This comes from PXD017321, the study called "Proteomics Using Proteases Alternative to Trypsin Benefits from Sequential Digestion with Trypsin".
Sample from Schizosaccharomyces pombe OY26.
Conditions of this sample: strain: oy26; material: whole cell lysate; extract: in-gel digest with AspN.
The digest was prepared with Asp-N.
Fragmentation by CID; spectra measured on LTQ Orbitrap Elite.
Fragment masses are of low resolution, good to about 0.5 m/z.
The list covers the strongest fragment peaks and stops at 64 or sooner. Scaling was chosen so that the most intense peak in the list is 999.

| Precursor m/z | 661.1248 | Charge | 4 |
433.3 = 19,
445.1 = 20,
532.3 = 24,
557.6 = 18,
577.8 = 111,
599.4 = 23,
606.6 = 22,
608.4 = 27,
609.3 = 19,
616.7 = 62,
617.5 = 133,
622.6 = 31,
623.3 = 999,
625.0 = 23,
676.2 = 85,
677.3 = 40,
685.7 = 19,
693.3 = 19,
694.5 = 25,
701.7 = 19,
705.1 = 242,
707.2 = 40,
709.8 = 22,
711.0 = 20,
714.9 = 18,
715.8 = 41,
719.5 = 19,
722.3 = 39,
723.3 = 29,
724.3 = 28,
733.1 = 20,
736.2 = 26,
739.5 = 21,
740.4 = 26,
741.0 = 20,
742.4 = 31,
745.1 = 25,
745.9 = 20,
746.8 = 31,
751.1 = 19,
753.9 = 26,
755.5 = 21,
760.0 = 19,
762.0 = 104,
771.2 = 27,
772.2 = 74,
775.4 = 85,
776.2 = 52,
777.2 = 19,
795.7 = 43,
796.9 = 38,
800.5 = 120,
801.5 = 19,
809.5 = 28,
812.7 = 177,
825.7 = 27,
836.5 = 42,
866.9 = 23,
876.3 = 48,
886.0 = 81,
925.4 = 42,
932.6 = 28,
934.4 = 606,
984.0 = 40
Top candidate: DQYAVVVPFTLPGDIVKAKLHFLA (confidence 0.90)
Formula: C127H197N29O32; Calculated monoisotopic mass: 2640.4679 Da; Mass error: +0.8 ppm; Intensity explained: 57%; Bond coverage: 6 of 23; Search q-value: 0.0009; Precursor neutral mass: 2640.470 Da; Order not shown by the fragments: D1-Q2, Y3-V6, F9-T10, P12-A24
Fragment matches:
433.3 = 19 <none>,
445.1 = 20 <none>,
532.3 = 24 <none>,
557.6 = 18 <none>,
577.8 = 111 <none>,
599.4 = 23 <none>,
606.6 = 22 <none>,
608.4 = 27 <none>,
609.3 = 19 <none>,
616.7 = 62 <none>,
617.5 = 133 <none>,
622.6 = 31 <none>,
623.3 = 999 <y17+++>,
625.0 = 23 <none>,
676.2 = 85 <b6>,
677.3 = 40 <b6 iso1>,
685.7 = 19 <none>,
693.3 = 19 <none>,
694.5 = 25 <none>,
701.7 = 19 <none>,
705.1 = 242 <y13++>,
707.2 = 40 <none>,
709.8 = 22 <none>,
711.0 = 20 <none>,
714.9 = 18 <none>,
715.8 = 41 <none>,
719.5 = 19 <none>,
722.3 = 39 <none>,
723.3 = 29 <none>,
724.3 = 28 <none>,
733.1 = 20 <none>,
736.2 = 26 <none>,
739.5 = 21 <none>,
740.4 = 26 <none>,
741.0 = 20 <none>,
742.4 = 31 <none>,
745.1 = 25 <none>,
745.9 = 20 <none>,
746.8 = 31 <none>,
751.1 = 19 <none>,
753.9 = 26 <none>,
755.5 = 21 <none>,
760.0 = 19 <none>,
762.0 = 104 <y14++>,
771.2 = 27 <none>,
772.2 = 74 <none>,
775.4 = 85 <b7>,
776.2 = 52 <b7 iso1>,
777.2 = 19 <none>,
795.7 = 43 <none>,
796.9 = 38 <none>,
800.5 = 120 <y22+++>,
801.5 = 19 <none>,
809.5 = 28 <none>,
812.7 = 177 <none>,
825.7 = 27 <none>,
836.5 = 42 <none>,
866.9 = 23 <none>,
876.3 = 48 <none>,
886.0 = 81 <y16++>,
925.4 = 42 <none>,
932.6 = 28 <none>,
934.4 = 606 <y17++>,
984.0 = 40 <none>